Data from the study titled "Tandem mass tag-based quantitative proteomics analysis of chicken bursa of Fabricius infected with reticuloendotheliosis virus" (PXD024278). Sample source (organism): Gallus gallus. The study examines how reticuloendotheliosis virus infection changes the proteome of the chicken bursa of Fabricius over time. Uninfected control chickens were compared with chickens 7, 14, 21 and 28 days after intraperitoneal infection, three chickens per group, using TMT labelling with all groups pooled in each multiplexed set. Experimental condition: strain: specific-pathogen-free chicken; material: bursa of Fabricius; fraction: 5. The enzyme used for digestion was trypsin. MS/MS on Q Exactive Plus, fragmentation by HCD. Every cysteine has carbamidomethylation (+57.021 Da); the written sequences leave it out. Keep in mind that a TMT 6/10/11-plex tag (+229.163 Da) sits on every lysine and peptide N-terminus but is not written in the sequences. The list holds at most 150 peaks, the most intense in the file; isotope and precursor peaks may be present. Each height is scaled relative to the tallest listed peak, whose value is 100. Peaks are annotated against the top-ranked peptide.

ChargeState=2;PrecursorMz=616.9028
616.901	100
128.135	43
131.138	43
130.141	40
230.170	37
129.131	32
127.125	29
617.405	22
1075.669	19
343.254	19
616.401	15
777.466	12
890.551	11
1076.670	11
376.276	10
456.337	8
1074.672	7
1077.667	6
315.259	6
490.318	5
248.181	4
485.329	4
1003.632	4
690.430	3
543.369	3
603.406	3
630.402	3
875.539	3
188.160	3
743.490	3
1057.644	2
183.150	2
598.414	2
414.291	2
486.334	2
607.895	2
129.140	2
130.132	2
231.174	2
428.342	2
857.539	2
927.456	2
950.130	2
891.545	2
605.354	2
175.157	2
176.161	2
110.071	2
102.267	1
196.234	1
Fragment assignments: 376.28 -> y(1) +K; 490.32 -> y(2) +N; 603.41 -> y(3) +L; 690.43 -> y(4) +S; 777.47 -> y(5) +S; 890.55 -> y(6) +I; 343.25 -> b(1) +L; 456.34 -> b(2) +I; 543.37 -> b(3) +S; 630.40 -> b(4) +S; 743.49 -> b(5) +L; 315.26 -> a(1); 428.34 -> a(2); 607.90 -> prec-H2O^2+; 616.90 -> prec^2+; 230.17 -> intact tag; 127.13 -> reporter; 128.14 -> reporter; 129.13 -> reporter; 129.14 -> reporter; 130.13 -> reporter; 130.14 -> reporter; 131.14 -> reporter; 231.17 -> intact tag 13C; 617.41 -> prec^2+ 13C
Sequences that fit:
- LISSLNK (confidence 99%)
Mods: only the fixed ones
Molecular formula: C50[13C]8H103N11[15N]2O15
Precursor mass error: +0.4 ppm
Share of listed intensity explained: 81%
Backbone bonds with an ion: 6 of 6
Measured neutral mass: 1231.791 Da
Order taken from the database: none